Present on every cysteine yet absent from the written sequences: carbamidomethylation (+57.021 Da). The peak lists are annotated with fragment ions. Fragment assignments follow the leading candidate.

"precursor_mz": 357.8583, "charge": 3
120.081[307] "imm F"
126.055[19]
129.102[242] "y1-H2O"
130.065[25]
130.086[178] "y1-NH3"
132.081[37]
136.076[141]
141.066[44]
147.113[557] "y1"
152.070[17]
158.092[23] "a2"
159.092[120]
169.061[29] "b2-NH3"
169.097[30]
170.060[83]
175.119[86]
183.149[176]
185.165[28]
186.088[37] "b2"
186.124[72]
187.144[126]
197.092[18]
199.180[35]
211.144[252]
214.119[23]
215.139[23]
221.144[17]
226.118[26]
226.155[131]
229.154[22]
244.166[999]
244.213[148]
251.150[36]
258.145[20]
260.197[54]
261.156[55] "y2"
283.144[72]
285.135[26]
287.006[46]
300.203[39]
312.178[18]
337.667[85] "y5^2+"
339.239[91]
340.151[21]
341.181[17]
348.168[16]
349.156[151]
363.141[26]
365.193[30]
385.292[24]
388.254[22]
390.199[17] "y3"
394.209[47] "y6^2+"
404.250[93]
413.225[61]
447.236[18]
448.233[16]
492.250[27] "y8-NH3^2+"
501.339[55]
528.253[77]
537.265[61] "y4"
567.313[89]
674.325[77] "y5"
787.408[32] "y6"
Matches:
1) ANVLHFENK	0.99
Formula: C48H74N14O14 | Precursor mass error: +2.0 ppm | Explained intensity: 32% | From protein: WD domain containing protein (EHI_118780, C4LYM6) | Position in protein: 218-226 | Organism: Entamoeba histolytica | Neutral mass: 1070.553 Da

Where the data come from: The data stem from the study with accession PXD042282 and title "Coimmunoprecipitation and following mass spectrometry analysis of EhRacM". Derived from Entamoeba histolytica HM-1:IMSS. Proteins were cut into peptides with trypsin. MS/MS acquired on Orbitrap Fusion Lumos.